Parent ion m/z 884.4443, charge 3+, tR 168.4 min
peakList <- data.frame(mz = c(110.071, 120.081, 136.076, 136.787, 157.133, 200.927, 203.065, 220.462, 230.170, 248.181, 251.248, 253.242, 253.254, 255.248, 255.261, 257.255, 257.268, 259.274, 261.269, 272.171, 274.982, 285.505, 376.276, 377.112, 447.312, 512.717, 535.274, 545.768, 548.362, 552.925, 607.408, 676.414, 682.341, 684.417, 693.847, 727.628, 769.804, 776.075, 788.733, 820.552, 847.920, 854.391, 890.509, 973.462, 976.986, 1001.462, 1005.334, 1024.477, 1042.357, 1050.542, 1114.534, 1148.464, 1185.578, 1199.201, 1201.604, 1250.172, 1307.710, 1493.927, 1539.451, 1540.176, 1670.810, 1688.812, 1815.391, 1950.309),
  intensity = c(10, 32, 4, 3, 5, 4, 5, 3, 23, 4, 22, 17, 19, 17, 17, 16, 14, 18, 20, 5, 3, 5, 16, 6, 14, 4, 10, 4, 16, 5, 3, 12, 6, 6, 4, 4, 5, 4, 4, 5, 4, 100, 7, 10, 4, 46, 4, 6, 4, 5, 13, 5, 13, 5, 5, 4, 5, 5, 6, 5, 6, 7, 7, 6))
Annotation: 376.276 -> y1 +K(+229.16) | 447.312 -> y2 +A | 548.362 -> y3 +T | 676.414 -> y4 +Q | 890.509 -> y6 +DV | 1050.542 -> y7 +C(+57.02) | 535.274 -> b3 +(+229.16)-MSS | 682.341 -> b4 +F | 854.391 -> b6 +GD | 1001.462 -> b7 +F | 1114.534 -> b8 +I | 1185.578 -> b9 +A | 976.986 -> y16-NH3 2+ | 973.462 -> a7 | 203.065 -> internal-SD | 377.112 -> internal-DTC(+57.02) | 120.081 -> Imm-F | 230.170 -> intact tag
Sequences that fit: {"(+229.16)-MSSFGDFIALSDTC(+57.02)DVQTAK(+229.16)": 0.99}
Molecular formula: C109[13C]8H185N25[15N]2O38S2; Monoisotopic mass: 2650.3024 Da; Matched intensity: 50%

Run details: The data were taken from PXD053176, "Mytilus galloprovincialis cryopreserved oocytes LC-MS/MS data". Sample organism: Mytilus galloprovincialis. Recorded for this sample: material: oocytes; multiplexed conditions: seawater control, DMSO 1.5 M, ethylene glycol 1.5 M, each cryoprotectant with flash freezing or monitored slow freezing; fraction: 6. The proteins underwent trypsin digestion. Acquisition was done on LTQ Orbitrap Elite.